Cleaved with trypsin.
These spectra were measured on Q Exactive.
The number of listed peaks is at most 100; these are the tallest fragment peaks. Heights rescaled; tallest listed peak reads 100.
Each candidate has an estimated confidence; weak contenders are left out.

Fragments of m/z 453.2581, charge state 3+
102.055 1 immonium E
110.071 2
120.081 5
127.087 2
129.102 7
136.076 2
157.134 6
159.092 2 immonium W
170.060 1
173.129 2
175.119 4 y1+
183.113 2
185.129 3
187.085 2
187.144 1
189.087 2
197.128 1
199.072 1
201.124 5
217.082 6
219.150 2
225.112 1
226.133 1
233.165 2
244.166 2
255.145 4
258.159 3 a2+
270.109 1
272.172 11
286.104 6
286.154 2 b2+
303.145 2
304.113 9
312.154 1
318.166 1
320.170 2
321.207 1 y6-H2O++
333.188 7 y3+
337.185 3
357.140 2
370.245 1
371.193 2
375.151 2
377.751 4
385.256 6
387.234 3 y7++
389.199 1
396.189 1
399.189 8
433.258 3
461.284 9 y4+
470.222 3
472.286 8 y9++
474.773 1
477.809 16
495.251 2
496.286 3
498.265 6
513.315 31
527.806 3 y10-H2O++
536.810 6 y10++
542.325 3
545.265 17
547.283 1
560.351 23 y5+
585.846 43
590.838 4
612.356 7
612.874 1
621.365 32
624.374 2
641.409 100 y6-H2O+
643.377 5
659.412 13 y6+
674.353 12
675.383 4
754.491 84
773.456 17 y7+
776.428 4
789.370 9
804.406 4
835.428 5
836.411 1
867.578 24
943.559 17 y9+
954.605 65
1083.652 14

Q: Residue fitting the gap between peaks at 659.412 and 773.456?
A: The difference is 114.044, which corresponds to asparagine (N), residue mass 114.043.

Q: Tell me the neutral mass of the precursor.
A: 1356.752 Da, where the mass equals 3 times (m/z − 1.00728).

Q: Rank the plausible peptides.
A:
  VWEGLNVVKTGR (firm)

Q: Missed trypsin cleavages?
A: missed=1; after K9.

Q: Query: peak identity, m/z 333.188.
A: The peak at m/z 333.188 is the ion y3+, which here means the last 3 residues (TGR), charge 1+.

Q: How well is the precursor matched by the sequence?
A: The calculated m/z is 453.2577, so the error is +0.8 ppm.